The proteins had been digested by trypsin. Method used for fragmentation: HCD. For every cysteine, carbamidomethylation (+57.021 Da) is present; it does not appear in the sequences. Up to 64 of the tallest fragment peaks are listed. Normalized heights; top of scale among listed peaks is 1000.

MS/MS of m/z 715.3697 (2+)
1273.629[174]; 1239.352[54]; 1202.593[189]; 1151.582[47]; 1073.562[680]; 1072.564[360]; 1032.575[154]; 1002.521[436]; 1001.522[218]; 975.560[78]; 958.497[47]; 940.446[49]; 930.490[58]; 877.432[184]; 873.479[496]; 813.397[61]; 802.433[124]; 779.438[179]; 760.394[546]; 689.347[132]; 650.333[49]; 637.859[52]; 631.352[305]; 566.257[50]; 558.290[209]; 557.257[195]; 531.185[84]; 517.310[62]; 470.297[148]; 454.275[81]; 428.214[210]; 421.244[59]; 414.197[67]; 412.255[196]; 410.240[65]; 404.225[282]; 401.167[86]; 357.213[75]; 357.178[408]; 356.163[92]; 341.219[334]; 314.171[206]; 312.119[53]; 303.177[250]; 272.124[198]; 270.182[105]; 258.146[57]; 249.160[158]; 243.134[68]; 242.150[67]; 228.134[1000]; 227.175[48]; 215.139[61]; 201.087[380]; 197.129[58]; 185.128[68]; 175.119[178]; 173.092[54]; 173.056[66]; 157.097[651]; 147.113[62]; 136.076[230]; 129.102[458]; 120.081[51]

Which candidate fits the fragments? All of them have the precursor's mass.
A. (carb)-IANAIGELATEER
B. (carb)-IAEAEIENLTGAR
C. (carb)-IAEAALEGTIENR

B
b and y ion matches: 5 for A, 16 for B and 10 for C.

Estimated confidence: high
Marked peaks: y1+ (175.119), y3+ (303.177), y4+ (404.225), y5+ (517.310), y6+ (631.352), y7+ (760.394), y8+ (873.479), y9+ (1002.521), y10+ (1073.562), y11+ (1202.593), y12+ (1273.629), b1+ (157.097), b2+ (228.134), b3+ (357.178), b4+ (428.214), b5+ (557.257), a1+ (129.102), int(AE-CO) (173.092), int(LT-H2O) (197.129), int(AE) (201.087), int(LT) (215.139), int(EI) (243.134), int(AEA) (272.124), int(AEI) (314.171), int(AEAE) (401.167)